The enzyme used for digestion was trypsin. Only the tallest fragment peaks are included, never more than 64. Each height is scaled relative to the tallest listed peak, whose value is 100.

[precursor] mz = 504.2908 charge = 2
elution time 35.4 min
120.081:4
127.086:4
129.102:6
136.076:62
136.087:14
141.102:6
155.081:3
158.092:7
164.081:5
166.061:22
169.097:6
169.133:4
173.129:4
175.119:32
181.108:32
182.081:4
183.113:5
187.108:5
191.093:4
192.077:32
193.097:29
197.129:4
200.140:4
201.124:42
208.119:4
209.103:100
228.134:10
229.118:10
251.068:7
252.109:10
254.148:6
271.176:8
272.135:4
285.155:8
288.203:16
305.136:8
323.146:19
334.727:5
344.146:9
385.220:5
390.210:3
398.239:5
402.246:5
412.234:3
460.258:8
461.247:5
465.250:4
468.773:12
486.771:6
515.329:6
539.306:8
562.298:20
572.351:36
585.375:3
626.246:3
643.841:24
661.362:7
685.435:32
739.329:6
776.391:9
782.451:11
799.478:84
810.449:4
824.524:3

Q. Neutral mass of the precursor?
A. Result 1006.567 Da; calc: (m/z − 1.00728) × 2.

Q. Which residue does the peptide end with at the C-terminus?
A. Arginine, written R.

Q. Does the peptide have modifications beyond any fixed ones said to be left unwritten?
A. The answer is no.

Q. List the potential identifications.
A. AHNLGINLR
Match confidence: 99%

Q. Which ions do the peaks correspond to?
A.
209.103	b2
799.478	y7
572.351	y5
175.119	y1
181.108	a2
685.435	y6
323.146	b3
288.203	y2
468.773	y8++
782.451	y7-NH3
252.109	int HN
228.134	int NL
460.258	y8-NH3++
271.176	y2-NH3
285.155	int NLG
305.136	b3-H2O
158.092	y1-NH3
515.329	y4
385.220	y3-NH3
402.246	y3
398.239	int NLGI
200.140	int NL-CO
191.093	b2-H2O

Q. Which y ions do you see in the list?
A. y1, y2, y3, y4, y5, y6, y7 and y8.

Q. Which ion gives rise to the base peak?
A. It is b2 at m/z 209.103: the first 2 residues (AH), charge 1+.